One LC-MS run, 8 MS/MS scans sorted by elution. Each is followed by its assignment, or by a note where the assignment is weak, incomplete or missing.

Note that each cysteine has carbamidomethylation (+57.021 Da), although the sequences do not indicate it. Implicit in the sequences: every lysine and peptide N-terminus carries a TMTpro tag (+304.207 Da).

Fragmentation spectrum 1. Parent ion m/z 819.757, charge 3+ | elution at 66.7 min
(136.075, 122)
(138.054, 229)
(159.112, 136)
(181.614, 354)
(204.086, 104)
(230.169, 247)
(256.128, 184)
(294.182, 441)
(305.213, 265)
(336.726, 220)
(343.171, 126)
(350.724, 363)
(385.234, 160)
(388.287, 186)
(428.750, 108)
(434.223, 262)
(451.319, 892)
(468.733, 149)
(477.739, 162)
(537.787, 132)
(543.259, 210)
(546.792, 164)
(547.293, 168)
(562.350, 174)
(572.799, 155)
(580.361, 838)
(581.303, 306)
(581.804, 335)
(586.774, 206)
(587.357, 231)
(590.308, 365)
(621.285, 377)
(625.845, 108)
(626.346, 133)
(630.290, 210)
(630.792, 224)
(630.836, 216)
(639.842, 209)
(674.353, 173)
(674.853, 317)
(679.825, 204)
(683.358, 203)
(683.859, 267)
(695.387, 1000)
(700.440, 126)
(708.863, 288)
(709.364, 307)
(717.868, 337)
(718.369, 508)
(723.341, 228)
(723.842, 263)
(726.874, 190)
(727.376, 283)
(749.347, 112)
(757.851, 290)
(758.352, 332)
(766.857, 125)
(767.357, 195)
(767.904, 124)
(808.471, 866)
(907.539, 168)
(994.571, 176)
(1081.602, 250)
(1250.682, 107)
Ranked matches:
1. RGS[Phospho]ISSMSSVSSVLDEK | 0.99
Neutral mass: 2456.249 Da
Peak identities: 294.182: b3-98^2+, 305.213: tag ion, 343.171: b3^2+, 350.724: b4-98^2+, 434.223: b5-18^2+, 451.319: y1, 477.739: b6-18^2+, 543.259: b7-18^2+, 546.792: b8-98^2+, 547.293: b8-98^2+ isotope, 562.350: y2-18, 580.361: y2, 586.774: b8-18^2+, 587.357: b3-98, 590.308: b9-98^2+, 625.845: y9-17^2+, 626.346: y9-17^2+ isotope, 630.290: b9-18^2+, 630.792: b9-18^2+ isotope, 639.842: b10-98^2+, 679.825: b10-18^2+, 683.358: b11-98^2+, 683.859: b11-98^2+ isotope, 695.387: y3, 700.440: b4-98, 723.341: b11-18^2+, 723.842: b11-18^2+ isotope, 726.874: b12-98^2+, 727.376: b12-98^2+ isotope, 766.857: b12-18^2+, 767.357: b12-18^2+ isotope, 808.471: y4, 907.539: y5, 994.571: y6, 1081.602: y7, 1250.682: y9-17

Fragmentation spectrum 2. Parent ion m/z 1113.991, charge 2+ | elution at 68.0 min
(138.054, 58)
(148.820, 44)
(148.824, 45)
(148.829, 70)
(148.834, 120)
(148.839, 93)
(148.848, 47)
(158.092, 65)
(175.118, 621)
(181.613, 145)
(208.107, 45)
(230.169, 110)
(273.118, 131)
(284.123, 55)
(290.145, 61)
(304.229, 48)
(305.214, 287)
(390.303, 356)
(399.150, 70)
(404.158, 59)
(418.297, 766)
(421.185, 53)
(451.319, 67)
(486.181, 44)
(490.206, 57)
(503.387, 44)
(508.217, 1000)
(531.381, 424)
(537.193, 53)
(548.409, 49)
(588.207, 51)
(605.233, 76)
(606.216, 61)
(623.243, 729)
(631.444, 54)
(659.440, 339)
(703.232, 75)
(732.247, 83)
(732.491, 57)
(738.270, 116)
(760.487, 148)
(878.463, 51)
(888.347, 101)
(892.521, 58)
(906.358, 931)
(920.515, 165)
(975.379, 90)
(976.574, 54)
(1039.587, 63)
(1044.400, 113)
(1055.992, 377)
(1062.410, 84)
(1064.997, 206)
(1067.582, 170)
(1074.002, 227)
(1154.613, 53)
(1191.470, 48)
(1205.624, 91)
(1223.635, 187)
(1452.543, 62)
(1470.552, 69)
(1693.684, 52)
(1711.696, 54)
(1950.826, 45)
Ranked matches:
1. LLQTCFSS[Phospho]PADDSMDR | 0.99
Neutral mass: 2225.967 Da
Peak identities: 158.092: y1-17, 175.118: y1, 273.118: y2-17, 284.123: internal PAD, 290.145: y2, 305.214: tag ion, 390.303: a1, 399.150: internal PADD, 404.158: y3-17, 418.297: b1, 421.185: y3, 486.181: internal PADDS, 490.206: y4-18, 503.387: a2, 508.217: y4, 531.381: b2, 605.233: y5-18, 606.216: y5-17, 623.243: y5, 631.444: a3, 659.440: b3, 732.491: a4, 738.270: y6, 760.487: b4, 888.347: y8-18, 892.521: a5, 906.358: y8, 920.515: b5, 975.379: y9-98, 1039.587: a6, 1062.410: y10-98, 1064.997: parent-98^2+, 1067.582: b6, 1154.613: b7, 1223.635: b8-98, 1470.552: y13-98, 1711.696: y15-98

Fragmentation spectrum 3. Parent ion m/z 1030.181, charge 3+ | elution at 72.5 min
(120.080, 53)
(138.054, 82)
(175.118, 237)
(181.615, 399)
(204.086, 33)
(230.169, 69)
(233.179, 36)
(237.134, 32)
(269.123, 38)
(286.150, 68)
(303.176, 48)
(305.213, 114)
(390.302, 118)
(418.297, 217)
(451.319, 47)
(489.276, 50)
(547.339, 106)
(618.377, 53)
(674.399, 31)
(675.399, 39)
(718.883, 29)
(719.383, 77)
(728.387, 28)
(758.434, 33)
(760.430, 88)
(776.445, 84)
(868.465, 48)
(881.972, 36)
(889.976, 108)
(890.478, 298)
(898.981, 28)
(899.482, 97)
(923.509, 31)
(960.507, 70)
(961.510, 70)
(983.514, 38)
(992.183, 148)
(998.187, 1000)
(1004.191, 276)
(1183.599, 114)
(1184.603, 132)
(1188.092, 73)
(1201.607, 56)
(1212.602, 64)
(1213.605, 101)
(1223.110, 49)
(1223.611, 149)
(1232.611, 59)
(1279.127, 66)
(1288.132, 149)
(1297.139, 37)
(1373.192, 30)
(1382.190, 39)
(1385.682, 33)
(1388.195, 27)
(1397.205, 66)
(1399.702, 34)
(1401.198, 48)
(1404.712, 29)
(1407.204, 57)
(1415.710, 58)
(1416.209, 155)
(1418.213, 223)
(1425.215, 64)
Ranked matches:
1. IEAGTFSSDLQTPRPGS[Phospho]AESALSVQR | 0.50
2. IEAGTFSSDLQT[Phospho]PRPGSAESALSVQR | 0.45
Neutral mass: 3087.521 Da
Peak identities (first sequence): 120.080: imm. F, 175.118: y1, 286.150: y2-17, 303.176: y2, 305.213: tag ion, 390.302: a1, 418.297: b1, 489.276: y4, 547.339: b2, 618.377: b3, 675.399: b4, 718.883: y14-98^2+, 758.434: b5-18, 760.430: y7, 776.445: b5, 889.976: y17-98^2+, 923.509: b6, 960.507: y9, 961.510: y9 isotope, 1183.599: y12-98, 1184.603: a9, 1212.602: b9

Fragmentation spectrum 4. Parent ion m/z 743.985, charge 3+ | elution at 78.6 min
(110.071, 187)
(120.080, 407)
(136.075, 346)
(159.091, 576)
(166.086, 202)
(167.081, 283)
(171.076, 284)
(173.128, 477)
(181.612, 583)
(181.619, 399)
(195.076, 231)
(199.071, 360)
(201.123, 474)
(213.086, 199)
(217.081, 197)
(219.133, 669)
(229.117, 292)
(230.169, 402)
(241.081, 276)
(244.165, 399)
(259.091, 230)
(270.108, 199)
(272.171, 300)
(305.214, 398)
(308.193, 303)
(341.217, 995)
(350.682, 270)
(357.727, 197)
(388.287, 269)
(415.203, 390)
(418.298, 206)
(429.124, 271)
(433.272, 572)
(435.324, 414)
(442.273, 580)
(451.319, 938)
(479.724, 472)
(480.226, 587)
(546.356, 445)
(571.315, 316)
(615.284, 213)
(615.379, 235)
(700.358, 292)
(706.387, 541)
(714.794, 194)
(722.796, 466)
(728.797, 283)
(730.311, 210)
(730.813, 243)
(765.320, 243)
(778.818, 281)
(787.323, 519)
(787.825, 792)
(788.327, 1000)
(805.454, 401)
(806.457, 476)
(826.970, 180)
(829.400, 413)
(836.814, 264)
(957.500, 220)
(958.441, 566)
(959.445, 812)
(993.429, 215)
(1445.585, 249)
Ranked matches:
1. HEEEEWTDDDLVES[Phospho]L | 0.65
2. HEEEEWT[Phospho]DDDLVESL | 0.25
Neutral mass: 2228.933 Da
Peak identities (first sequence): 110.071: imm. H, 159.091: imm. W, 201.123: y2-98, 305.214: tag ion, 350.682: b3^2+, 415.203: b4^2+, 442.273: b1, 479.724: b5^2+, 571.315: b2, 700.358: b3, 829.400: b4, 958.441: b5

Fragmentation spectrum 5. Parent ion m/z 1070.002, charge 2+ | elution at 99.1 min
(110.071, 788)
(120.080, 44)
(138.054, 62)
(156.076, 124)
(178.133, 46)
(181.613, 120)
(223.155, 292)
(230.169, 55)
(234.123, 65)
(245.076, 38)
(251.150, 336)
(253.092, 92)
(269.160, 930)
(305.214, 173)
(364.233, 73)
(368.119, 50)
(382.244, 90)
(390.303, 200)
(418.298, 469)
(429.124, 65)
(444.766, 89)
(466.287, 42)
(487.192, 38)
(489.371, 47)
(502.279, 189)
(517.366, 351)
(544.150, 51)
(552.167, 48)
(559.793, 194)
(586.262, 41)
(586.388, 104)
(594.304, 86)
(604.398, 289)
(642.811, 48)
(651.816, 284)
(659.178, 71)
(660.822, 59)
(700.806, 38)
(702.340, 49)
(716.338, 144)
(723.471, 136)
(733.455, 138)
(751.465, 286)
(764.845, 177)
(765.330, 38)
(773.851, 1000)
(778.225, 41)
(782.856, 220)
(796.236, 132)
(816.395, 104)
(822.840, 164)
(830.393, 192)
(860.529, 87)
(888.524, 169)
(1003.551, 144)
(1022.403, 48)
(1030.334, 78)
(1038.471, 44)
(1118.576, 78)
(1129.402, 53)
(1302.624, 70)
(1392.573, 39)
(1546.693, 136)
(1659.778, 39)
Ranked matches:
1. LVSFHDDS[Phospho]DEDLLHI | 0.99
Neutral mass: 2137.989 Da
Peak identities: 110.071: imm. H, 120.080: imm. F, 245.076: internal DE, 251.150: y2-18, 253.092: internal HD, 269.160: y2, 305.214: tag ion, 364.233: y3-18, 368.119: internal HDD, 382.244: y3, 390.303: a1, 418.298: b1, 487.192: internal SFHD, 489.371: a2, 517.366: b2, 559.793: b7^2+, 586.388: b3-18, 594.304: b8-98^2+, 604.398: b3, 651.816: b9-98^2+, 700.806: b9^2+, 716.338: b10-98^2+, 723.471: a4, 733.455: b4-18, 751.465: b4, 765.330: b10^2+, 773.851: b11-98^2+, 822.840: b11^2+, 830.393: b12-98^2+, 860.529: a5, 888.524: b5, 1003.551: b6, 1038.471: y9-98, 1118.576: b7, 1302.624: b9-98, 1546.693: b11-98, 1659.778: b12-98

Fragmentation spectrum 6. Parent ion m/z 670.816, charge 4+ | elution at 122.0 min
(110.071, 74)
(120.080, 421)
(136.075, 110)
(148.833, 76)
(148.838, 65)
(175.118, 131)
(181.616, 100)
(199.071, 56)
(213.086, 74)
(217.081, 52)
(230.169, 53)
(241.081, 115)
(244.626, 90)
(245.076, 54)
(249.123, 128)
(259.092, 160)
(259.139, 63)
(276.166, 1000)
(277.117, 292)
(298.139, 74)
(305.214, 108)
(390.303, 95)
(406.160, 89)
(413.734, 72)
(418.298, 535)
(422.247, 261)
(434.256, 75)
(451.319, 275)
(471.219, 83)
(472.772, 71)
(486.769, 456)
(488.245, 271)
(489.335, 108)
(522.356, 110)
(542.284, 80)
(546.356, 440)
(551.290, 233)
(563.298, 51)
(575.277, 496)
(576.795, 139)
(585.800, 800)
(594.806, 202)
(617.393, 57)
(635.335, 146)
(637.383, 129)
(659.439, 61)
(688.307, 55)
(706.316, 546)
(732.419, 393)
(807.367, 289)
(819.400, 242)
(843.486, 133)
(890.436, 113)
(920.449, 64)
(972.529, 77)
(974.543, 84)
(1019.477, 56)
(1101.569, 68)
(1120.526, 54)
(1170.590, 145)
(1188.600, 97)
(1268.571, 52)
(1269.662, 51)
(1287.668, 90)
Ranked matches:
1. LQLS[Phospho]DEESVFEEALMSPDTR | 0.99
Neutral mass: 2679.235 Da
Peak identities: 120.080: imm. F, 175.118: y1, 199.071: internal ES-18, 213.086: internal PD, 217.081: internal ES, 241.081: internal EE-18, 244.626: y4^2+, 245.076: internal DE, 249.123: internal FE-28, 259.092: internal EE, 259.139: y2-17, 276.166: y2, 277.117: internal FE, 305.214: tag ion, 390.303: a1, 406.160: internal FEE, 418.298: b1, 471.219: y4-17, 488.245: y4, 546.356: b2, 575.277: y5, 659.439: b3, 688.307: y6-18, 706.316: y6, 819.400: y7, 843.486: b5-98, 890.436: y8, 972.529: b6-98, 1019.477: y9, 1101.569: b7-98, 1188.600: b8-98, 1268.571: b8-18, 1287.668: b9-98

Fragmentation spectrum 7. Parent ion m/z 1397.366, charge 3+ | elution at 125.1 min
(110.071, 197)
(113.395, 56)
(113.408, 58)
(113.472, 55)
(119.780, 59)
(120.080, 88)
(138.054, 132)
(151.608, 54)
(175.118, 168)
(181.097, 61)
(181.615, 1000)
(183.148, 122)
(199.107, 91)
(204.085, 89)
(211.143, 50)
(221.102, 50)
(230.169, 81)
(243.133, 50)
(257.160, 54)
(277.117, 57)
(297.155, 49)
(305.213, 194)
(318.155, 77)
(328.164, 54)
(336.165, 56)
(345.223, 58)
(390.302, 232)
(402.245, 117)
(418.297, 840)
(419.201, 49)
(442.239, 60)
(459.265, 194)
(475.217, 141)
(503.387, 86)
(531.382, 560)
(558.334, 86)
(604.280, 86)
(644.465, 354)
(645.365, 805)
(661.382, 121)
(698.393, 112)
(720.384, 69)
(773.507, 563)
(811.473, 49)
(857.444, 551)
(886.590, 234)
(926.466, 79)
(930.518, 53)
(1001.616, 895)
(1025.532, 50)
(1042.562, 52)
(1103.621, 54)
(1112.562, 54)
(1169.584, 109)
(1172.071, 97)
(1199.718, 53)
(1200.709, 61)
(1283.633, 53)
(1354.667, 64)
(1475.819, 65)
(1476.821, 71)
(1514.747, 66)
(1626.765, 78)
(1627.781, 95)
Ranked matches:
1. LILELDPTFEPIPTHM[Oxidation]NALGSQANGSVS[Phospho]PDSVGGGLR | 0.99
Neutral mass: 4189.076 Da
Peak identities: 110.071: imm. H, 120.080: imm. F, 175.118: y1, 181.097: internal PT-18, 183.148: internal PI-28, 199.107: internal PT, 211.143: internal PI, 243.133: internal LE, 277.117: internal FE, 305.213: tag ion, 318.155: internal PTH-18, 336.165: internal PTH, 345.223: y3, 390.302: a1, 402.245: y4, 418.297: b1, 442.239: y5-17, 459.265: y5, 475.217: internal PTFE, 503.387: a2, 531.382: b2, 558.334: y6, 644.465: b3, 645.365: y7, 773.507: b4, 857.444: y9, 886.590: b5, 926.466: y10-98, 1001.616: b6, 1025.532: y11-98, 1112.562: y12-98, 1169.584: y13-98, 1199.718: b8, 1283.633: y14-98, 1354.667: y15-98, 1475.819: b10, 1476.821: b10 isotope, 1626.765: y18-98, 1627.781: y18-98 isotope

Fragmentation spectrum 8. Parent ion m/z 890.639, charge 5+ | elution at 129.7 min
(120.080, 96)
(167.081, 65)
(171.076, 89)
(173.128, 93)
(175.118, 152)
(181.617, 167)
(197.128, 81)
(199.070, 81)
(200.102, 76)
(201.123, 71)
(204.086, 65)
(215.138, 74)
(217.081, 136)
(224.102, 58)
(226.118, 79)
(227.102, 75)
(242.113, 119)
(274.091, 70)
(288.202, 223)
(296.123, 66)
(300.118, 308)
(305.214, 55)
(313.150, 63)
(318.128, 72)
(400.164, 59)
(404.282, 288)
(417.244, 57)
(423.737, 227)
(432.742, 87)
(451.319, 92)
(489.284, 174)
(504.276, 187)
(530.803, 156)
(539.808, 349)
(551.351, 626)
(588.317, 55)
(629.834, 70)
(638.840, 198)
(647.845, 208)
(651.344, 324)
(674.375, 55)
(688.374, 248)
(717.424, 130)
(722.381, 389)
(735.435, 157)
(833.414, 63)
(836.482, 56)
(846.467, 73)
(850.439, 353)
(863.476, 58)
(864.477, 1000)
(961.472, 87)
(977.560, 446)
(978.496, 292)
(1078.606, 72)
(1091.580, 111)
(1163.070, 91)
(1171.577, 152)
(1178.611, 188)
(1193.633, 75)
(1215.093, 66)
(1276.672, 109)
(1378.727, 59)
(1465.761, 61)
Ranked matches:
1. VFPSEITDTVAASTAQSPGMNLSHS[Phospho]ASSLSLQQAFSELR | 0.40
2. VFPSEITDTVAASTAQSPGMNLS[Phospho]HSASSLSLQQAFSELR | 0.35
3. VFPSEITDTVAASTAQS[Phospho]PGMNLSHSASSLSLQQAFSELR | 0.10
Neutral mass: 4448.159 Da
Peak identities (first sequence): 120.080: imm. F, 173.128: internal TV-28, 175.118: y1, 197.128: internal IT-18, 199.070: internal SE-18, 200.102: internal AQ, 201.123: internal TV, 215.138: internal IT, 217.081: internal SE, 224.102: internal SPG-18, 242.113: internal SPG, 288.202: y2, 300.118: internal TDT-18, 305.214: tag ion, 313.150: internal QSP, 318.128: internal TDT, 400.164: internal PGMN, 404.282: b1, 417.244: y3, 504.276: y4, 551.351: b2, 651.344: y5, 717.424: b4-18, 722.381: y6, 735.435: b4, 833.414: y7-17, 836.482: a5, 846.467: b5-18, 850.439: y7, 864.477: b5, 961.472: y8-17, 977.560: b6, 978.496: y8, 1078.606: b7, 1091.580: y9, 1171.577: y22-98^2+, 1178.611: y10, 1193.633: b8, 1215.093: y23-98^2+, 1276.672: b9-18, 1378.727: y12, 1465.761: y13

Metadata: Sample organism: Homo sapiens. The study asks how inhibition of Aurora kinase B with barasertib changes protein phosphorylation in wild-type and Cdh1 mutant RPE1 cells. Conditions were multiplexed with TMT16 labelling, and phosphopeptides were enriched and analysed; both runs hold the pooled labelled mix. Sample details: strain: RPE1; material: cells; tmt mix: wild type and Cdh1 mutant, barasertib and untreated. The peptides result from digestion with trypsin. Note that the data were acquired on Orbitrap Eclipse with HCD fragmentation.